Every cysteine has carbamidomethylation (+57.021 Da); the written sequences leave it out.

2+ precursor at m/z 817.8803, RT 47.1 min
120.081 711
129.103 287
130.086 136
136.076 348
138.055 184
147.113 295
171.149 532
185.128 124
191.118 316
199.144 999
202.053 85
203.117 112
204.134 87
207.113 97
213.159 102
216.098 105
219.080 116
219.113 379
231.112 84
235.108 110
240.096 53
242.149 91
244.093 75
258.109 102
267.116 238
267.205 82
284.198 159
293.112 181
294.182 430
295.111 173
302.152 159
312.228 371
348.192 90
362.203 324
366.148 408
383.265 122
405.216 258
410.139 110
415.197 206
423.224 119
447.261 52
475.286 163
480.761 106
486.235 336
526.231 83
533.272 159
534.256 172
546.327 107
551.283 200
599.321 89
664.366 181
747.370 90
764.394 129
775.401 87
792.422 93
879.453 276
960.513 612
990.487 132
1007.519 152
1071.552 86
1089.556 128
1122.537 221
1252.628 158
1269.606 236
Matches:
- FAM[Oxidation]FDQSQIQEFK, 99%
Chemical formula: C74H107N17O23S; Precursor mass error: +0.9 ppm; Measured neutral mass: 1633.746 Da
Fragment ions: 120.081 immonium F; 129.103 y1-H2O; 130.086 y1-NH3; 147.113 y1; 191.118 a2; 219.113 b2; 294.182 y2; 302.152 b3-CH4SO; 366.148 b3; 405.216 y3-H2O; 410.139 M[Oxidation]FD internal; 423.224 y3; 533.272 y4-H2O; 534.256 y4-NH3; 551.283 y4; 664.366 y5; 775.401 y6-NH3; 792.422 y6; 879.453 y7; 990.487 y8-NH3; 1007.519 y8; 1122.537 y9; 1269.606 y10

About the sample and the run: The analysed material came from Homo sapiens. Experimental condition: material: lung tissue; clinical group: lung squamous cell carcinoma tumor; method: label-free LC-MS/MS, Q Exactive, basic reversed-phase fractionation; fraction: bRPLC fraction 02. Fragmentation mode: HCD.